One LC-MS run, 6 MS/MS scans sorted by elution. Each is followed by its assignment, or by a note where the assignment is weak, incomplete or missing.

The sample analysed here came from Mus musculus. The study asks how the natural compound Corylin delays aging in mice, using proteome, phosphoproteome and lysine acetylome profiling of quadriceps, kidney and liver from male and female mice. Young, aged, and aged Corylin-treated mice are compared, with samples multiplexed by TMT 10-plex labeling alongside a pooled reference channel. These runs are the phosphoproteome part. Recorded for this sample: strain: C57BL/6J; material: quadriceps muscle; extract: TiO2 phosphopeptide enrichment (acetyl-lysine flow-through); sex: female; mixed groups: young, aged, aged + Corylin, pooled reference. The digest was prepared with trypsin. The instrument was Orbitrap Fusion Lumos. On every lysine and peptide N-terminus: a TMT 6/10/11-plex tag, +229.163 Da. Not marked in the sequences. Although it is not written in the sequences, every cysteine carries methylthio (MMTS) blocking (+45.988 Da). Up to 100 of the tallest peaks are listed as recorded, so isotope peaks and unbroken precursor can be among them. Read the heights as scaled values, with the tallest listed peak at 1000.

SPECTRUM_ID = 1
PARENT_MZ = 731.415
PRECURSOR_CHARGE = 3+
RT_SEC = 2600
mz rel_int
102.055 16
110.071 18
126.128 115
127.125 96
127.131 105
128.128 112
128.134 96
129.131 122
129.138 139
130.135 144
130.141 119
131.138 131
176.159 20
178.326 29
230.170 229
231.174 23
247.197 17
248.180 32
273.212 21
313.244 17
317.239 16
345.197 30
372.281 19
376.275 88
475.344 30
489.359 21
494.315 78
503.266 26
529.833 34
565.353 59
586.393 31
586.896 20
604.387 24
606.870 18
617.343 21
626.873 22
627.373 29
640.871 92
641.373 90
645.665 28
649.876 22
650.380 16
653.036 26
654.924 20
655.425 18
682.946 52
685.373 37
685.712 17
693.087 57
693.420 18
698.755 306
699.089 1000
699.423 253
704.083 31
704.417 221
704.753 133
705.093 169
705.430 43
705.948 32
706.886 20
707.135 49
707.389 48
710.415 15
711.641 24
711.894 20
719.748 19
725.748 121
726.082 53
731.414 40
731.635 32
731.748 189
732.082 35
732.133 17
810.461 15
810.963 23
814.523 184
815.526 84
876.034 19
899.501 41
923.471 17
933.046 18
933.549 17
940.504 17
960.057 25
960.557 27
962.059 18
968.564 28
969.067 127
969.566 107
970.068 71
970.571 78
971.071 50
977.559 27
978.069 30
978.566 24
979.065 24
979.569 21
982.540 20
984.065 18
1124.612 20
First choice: DSALS[+79.9663]THKPIEVK - more likely than not; DSALST[+79.9663]HKPIEVK - less likely
Fragment annotation for the leading candidate: 102.06 E immonium, 110.07 H immonium, 126.13 tag reporter, 127.13 tag reporter, 127.13 tag reporter, 128.13 tag reporter, 128.13 tag reporter, 129.13 tag reporter, 129.14 tag reporter, 130.14 tag reporter, 130.14 tag reporter, 131.14 tag reporter, 230.17 whole tag, 231.17 whole tag 13C, 345.20 b1, 376.28 y1, 475.34 y2, 503.27 b3, 586.39 y6++, 586.90 y6++ 13C, 604.39 y3, 640.87 b8-H3PO4++, 641.37 b8-H3PO4++ 13C, 654.92 y7++, 655.43 y7++ 13C, 685.37 b5-H3PO4, 693.42 int. THKP, 698.76 parent-H3PO4+++, 731.41 parent+++, 810.46 b11-H3PO4++, 810.96 b11-H3PO4++ 13C, 814.52 y5, 815.53 y5 13C

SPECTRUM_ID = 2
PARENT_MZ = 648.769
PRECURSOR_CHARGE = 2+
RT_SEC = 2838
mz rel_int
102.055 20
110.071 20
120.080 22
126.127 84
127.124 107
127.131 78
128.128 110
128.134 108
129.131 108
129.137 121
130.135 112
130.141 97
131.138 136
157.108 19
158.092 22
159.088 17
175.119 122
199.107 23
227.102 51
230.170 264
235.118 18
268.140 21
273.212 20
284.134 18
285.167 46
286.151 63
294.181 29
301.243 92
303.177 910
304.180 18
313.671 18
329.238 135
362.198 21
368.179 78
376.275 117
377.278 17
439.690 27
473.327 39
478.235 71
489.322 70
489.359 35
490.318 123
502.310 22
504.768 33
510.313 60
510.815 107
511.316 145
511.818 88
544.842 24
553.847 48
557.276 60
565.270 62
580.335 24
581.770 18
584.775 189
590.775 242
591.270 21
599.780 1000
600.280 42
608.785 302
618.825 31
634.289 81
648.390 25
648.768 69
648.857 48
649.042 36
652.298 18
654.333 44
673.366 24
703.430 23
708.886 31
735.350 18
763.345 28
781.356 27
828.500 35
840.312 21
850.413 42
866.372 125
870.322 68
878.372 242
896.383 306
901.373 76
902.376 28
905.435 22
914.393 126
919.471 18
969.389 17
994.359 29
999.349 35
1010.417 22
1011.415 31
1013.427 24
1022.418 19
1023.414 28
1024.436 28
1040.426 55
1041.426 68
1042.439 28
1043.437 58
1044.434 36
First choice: VCS[+79.9663]SFDQR - more likely than not; VCSS[+79.9663]FDQR - less likely
Fragment annotation for the leading candidate: 120.08 F immonium, 126.13 tag reporter, 127.12 tag reporter, 127.13 tag reporter, 128.13 tag reporter, 128.13 tag reporter, 129.13 tag reporter, 129.14 tag reporter, 130.14 tag reporter, 130.14 tag reporter, 131.14 tag reporter, 157.11 y1-H2O, 158.09 y1-NH3, 175.12 y1, 230.17 whole tag, 285.17 y2-H2O, 286.15 y2-NH3, 301.24 a1, 303.18 y2, 304.18 y2 13C, 329.24 b1, 478.24 b2, 565.27 y4, 599.78 parent-H3PO4++, 600.28 parent-H3PO4++ 13C, 634.29 b4-H3PO4, 648.77 parent++, 652.30 y5, 781.36 b5-H3PO4, 870.32 y7-H3PO4, 896.38 b6-H3PO4, 994.36 b6, 1024.44 b7-H3PO4

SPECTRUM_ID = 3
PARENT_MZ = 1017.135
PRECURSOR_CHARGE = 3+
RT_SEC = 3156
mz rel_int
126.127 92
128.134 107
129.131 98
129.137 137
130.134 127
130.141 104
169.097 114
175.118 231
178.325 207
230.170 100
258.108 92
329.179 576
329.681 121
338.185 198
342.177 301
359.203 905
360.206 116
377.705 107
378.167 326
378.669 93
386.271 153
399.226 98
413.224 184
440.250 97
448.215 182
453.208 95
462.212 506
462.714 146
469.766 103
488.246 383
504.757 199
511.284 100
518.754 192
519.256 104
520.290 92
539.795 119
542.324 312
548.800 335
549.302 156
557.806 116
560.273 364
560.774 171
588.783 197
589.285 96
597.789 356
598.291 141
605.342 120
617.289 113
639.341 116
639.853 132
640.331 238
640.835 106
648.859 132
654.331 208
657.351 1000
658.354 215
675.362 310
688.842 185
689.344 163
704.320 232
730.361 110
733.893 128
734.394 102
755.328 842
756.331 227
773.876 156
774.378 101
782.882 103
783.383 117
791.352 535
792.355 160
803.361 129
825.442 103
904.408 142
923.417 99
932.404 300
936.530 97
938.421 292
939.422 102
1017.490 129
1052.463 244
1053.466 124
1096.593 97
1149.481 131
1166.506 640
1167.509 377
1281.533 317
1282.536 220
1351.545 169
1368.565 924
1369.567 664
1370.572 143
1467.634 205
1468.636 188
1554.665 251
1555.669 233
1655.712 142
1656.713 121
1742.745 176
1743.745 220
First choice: RS[+79.9663]SDPALTGLSTSVSDNNFSSEEPSR - more likely than not; RSS[+79.9663]DPALTGLSTSVSDNNFSSEEPSR - less likely
Fragment annotation for the leading candidate: 126.13 tag reporter, 128.13 tag reporter, 129.13 tag reporter, 129.14 tag reporter, 130.13 tag reporter, 130.14 tag reporter, 169.10 int. PA, 175.12 y1, 230.17 whole tag, 329.18 b4-H3PO4++, 329.68 b4-H3PO4++ 13C, 342.18 y3-NH3, 359.20 y3, 360.21 y3 13C, 377.71 b5-H3PO4++, 378.17 b4++, 378.67 b4++ 13C, 386.27 b1, 413.22 b6-H3PO4++, 440.25 int. PALTG, 453.21 b6-H2O++, 462.21 b6++, 462.71 b6++ 13C, 469.77 b7-H3PO4++, 488.25 y4, 518.75 b7++, 519.26 b7++ 13C, 520.29 b8-H3PO4++, 542.32 b3-H3PO4, 548.80 b9-H3PO4++, 549.30 b9-H3PO4++ 13C, 560.27 b8-H2O++, 560.77 b8-H2O++ 13C, 588.78 b9-H2O++, 589.29 b9-H2O++ 13C, 597.79 b9++, 598.29 b9++ 13C, 605.34 b10-H3PO4++, 617.29 y5, 648.86 b11-H3PO4++, 654.33 b10++, 657.35 b4-H3PO4, 658.35 b4-H3PO4 13C, 688.84 b11-H2O++, 689.34 b11-H2O++ 13C, 704.32 y6, 755.33 b4, 756.33 b4 13C, 782.88 b13-H2O++, 783.38 b13-H2O++ 13C, 791.35 y7, 792.36 y7 13C, 825.44 b6-H3PO4, 923.42 b6, 938.42 y8, 939.42 y8 13C, 1052.46 y9, 1053.47 y9 13C, 1096.59 b9-H3PO4, 1149.48 y10-NH3, 1166.51 y10, 1167.51 y10 13C, 1281.53 y11, 1282.54 y11 13C, 1351.55 y12-NH3, 1368.57 y12, 1369.57 y12 13C, 1370.57 y12 13C2, 1467.63 y13, 1468.64 y13 13C, 1554.67 y14, 1555.67 y14 13C, 1655.71 y15, 1656.71 y15 13C, 1742.75 y16, 1743.75 y16 13C

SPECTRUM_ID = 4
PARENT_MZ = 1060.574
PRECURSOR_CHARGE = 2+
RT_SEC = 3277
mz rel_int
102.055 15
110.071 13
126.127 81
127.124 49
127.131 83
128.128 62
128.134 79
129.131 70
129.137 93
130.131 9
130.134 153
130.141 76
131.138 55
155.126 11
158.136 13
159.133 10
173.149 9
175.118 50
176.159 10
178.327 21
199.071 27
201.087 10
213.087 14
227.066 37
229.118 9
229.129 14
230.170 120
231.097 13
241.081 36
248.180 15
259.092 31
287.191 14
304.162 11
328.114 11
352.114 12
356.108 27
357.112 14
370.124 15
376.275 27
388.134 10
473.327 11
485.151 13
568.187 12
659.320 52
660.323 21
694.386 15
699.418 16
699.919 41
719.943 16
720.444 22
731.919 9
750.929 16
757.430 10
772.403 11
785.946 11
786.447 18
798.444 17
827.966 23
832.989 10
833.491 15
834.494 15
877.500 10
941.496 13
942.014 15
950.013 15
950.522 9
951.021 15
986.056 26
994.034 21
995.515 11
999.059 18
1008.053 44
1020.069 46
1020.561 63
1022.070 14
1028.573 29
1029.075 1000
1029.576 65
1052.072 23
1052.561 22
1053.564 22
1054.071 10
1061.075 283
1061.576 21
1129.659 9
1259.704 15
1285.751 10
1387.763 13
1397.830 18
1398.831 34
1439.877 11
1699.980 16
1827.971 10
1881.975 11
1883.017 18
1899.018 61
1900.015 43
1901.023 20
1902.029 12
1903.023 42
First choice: GQEDLKEQLAM[+15.9949]VER - highly likely
Modifications: oxidation on M11
Order not shown by the fragments: Q2-D4, E7-A10, M11-V12
Fragment annotation: 102.06 E immonium, 126.13 tag reporter, 127.12 tag reporter, 127.13 tag reporter, 128.13 tag reporter, 128.13 tag reporter, 129.13 tag reporter, 129.14 tag reporter, 130.13 tag reporter, 130.13 tag reporter, 130.14 tag reporter, 131.14 tag reporter, 175.12 y1, 230.17 whole tag, 287.19 b1, 304.16 y2, 659.32 b4, 660.32 b4 13C, 772.40 b5, 785.95 b10++, 786.45 b10++ 13C, 798.44 y7-CH4SO, 1028.57 parent-CH4SO++, 1129.66 b6, 1397.83 y10-CH4SO

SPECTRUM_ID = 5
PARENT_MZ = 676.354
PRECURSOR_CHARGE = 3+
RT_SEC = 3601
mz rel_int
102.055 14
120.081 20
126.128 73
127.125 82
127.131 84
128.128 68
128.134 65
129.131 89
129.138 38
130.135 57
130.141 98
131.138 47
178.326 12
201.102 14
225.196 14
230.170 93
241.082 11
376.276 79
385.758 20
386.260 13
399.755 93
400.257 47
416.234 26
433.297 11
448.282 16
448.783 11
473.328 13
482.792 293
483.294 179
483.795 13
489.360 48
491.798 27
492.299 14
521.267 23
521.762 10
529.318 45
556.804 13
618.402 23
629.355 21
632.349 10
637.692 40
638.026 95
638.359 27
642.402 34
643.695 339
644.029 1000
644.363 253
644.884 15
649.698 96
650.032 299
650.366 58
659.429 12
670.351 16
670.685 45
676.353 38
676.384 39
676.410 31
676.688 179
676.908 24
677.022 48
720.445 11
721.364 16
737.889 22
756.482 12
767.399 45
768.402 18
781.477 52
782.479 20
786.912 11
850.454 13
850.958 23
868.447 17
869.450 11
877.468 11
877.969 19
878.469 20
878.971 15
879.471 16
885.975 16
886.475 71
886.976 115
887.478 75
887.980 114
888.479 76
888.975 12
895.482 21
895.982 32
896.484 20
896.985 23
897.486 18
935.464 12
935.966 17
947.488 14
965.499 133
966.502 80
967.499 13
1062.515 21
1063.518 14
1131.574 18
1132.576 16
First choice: GELLRPS[+79.9663]PTCEIK - almost certain
Modifications: phosphorylation on S7
Order not shown by the fragments: G1-E2
Fragment annotation: 102.06 E immonium, 126.13 tag reporter, 127.13 tag reporter, 127.13 tag reporter, 128.13 tag reporter, 128.13 tag reporter, 129.13 tag reporter, 129.14 tag reporter, 130.14 tag reporter, 130.14 tag reporter, 131.14 tag reporter, 230.17 whole tag, 376.28 y1, 399.76 b5++, 400.26 b5++ 13C, 416.23 b2, 448.28 b6++, 448.78 b6++ 13C, 482.79 b7-H3PO4++, 483.29 b7-H3PO4++ 13C, 483.80 b7-H3PO4++ 13C2, 489.36 y2, 529.32 b3, 618.40 y3, 642.40 b4, 643.70 parent-H3PO4+++, 670.35 parent-H2O+++, 676.35 parent+++, 767.40 y4, 768.40 y4 13C, 781.48 b5-NH3, 782.48 b5-NH3 13C, 868.45 y5, 869.45 y5 13C, 947.49 y6-H2O, 965.50 y6, 966.50 y6 13C, 967.50 y6 13C2, 1131.57 y8-H3PO4, 1132.58 y8-H3PO4 13C

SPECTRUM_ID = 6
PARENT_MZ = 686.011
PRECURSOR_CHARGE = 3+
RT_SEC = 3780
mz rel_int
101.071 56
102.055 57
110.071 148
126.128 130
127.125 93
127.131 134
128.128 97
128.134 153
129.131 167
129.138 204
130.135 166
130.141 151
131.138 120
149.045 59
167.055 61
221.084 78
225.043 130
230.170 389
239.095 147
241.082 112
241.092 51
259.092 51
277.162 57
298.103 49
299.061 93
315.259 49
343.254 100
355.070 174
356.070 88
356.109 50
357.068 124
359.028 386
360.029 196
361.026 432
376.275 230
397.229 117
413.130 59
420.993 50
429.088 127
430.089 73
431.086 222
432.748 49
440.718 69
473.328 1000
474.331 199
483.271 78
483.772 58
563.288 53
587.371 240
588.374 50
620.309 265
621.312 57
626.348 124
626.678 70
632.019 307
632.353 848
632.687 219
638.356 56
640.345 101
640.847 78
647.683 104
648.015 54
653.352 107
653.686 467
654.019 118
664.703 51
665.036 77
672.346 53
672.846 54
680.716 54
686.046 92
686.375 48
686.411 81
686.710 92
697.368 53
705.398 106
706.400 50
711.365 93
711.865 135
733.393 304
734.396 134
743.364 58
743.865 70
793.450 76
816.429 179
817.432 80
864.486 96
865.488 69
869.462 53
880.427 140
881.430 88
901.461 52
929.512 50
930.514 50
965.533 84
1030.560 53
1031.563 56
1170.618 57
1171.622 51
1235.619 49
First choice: LCAGIM[+15.9949]ITAS[+79.9663]HNPK - almost certain
Modifications: oxidation on M6 and phosphorylation on S10
Order not shown by the fragments: C2-A3, I7-H11
Fragment annotation: 110.07 H immonium, 126.13 tag reporter, 127.13 tag reporter, 127.13 tag reporter, 128.13 tag reporter, 128.13 tag reporter, 129.13 tag reporter, 129.14 tag reporter, 130.14 tag reporter, 130.14 tag reporter, 131.14 tag reporter, 230.17 whole tag, 315.26 a1, 343.25 b1, 376.28 y1, 397.23 y5-H3PO4++, 432.75 y6-H3PO4++, 473.33 y2, 474.33 y2 13C, 483.27 y7-H3PO4++, 483.77 y7-H3PO4++ 13C, 563.29 b3, 587.37 y3, 588.37 y3 13C, 620.31 b4, 621.31 b4 13C, 653.35 parent-H3PO4+++, 705.40 a5, 706.40 a5 13C, 733.39 b5, 734.40 b5 13C, 743.36 b12-H3PO4++, 743.87 b12-H3PO4++ 13C, 793.45 y5-H3PO4, 816.43 b6-CH4SO, 817.43 b6-CH4SO 13C, 864.49 y6-H3PO4, 865.49 y6-H3PO4 13C, 880.43 b6, 881.43 b6 13C, 929.51 b7-CH4SO, 930.51 b7-CH4SO 13C, 965.53 y7-H3PO4, 1030.56 b8-CH4SO, 1031.56 b8-CH4SO 13C